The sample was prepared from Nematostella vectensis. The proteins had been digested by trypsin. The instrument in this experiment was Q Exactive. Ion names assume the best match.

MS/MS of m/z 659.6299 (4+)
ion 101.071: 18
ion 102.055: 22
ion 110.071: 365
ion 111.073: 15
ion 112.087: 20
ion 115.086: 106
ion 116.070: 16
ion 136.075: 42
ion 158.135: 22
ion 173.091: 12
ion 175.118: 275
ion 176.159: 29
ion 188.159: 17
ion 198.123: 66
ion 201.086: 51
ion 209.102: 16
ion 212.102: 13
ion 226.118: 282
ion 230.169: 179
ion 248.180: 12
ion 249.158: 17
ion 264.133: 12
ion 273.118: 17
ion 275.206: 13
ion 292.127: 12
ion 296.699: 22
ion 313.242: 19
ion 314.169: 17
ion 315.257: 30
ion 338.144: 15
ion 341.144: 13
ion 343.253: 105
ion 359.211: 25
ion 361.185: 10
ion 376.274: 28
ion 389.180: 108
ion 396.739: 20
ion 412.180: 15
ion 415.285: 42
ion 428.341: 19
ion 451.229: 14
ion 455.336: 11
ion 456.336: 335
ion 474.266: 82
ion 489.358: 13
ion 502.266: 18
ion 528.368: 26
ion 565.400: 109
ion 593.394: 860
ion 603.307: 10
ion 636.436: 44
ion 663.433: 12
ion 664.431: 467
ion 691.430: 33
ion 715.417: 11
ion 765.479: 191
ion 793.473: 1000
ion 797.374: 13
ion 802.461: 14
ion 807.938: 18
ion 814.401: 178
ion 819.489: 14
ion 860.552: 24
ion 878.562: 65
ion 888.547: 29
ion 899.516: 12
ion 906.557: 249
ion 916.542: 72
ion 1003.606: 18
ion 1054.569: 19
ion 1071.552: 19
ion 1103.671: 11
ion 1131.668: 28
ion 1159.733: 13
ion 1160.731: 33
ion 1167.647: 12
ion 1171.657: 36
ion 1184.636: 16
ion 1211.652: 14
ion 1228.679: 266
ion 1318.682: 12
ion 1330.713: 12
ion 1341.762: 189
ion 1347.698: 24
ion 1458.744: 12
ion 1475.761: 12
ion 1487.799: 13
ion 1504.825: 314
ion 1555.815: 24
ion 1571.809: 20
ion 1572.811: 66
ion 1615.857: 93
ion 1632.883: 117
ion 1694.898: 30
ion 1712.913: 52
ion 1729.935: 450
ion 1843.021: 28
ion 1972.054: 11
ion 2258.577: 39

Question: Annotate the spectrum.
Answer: 175.118 -> y1 +R; 474.266 -> y4 +ALD; 603.307 -> y5 +E; 814.401 -> y7 +PN; 1171.657 -> y8 +K(tmt); 1228.679 -> y9 +G; 1341.762 -> y10 +I; 1504.825 -> y11 +Y; 1632.883 -> y12 +Q; 1729.935 -> y13 +P; 1843.021 -> y14 +L; 1972.054 -> y15 +E; 343.253 -> b1 +(tmt)-I; 456.336 -> b2 +L; 593.394 -> b3 +H; 664.431 -> b4 +A; 793.473 -> b5 +E; 906.557 -> b6 +L; 1003.606 -> b7 +P; 1131.668 -> b8 +Q; 273.118 -> y2-NH3; 797.374 -> y7-NH3; 1211.652 -> y9-NH3; 1487.799 -> y11-NH3; 1615.857 -> y12-NH3; 807.938 -> y12-H2O^2; 1712.913 -> y13-NH3; 888.547 -> b6-H2O; 315.257 -> a1; 428.341 -> a2; 565.400 -> a3; 636.436 -> a4; 765.479 -> a5; 878.562 -> a6; 1103.671 -> a8; 173.091 -> internal-AE-CO; 198.123 -> internal-PQ-CO; 201.086 -> internal-AE; 209.102 -> internal-HA; 212.102 -> internal-PN; 226.118 -> internal-PQ; 264.133 -> internal-QY-CO; 292.127 -> internal-QY; 314.169 -> internal-AEL; 338.144 -> internal-HAE; 341.144 -> internal-PNE; 389.180 -> internal-PQY; 412.180 -> internal-PNEA; 415.285 -> internal-GK(tmt); 451.229 -> internal-LHAE; 502.266 -> internal-LPQY; 528.368 -> internal-IGK(tmt); 691.430 -> internal-YIGK(tmt); 916.542 -> internal-PQYIGK(tmt); 101.071 -> Imm-Q; 102.055 -> Imm-E; 110.071 -> Imm-H; 112.087 -> Imm-R-NH3; 136.075 -> Imm-Y; 230.169 -> whole tag; 111.073 -> Imm-H+i

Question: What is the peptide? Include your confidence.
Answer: (tmt)-ILHAELPQYIGK(tmt)PNEALDR (prob. 0.99)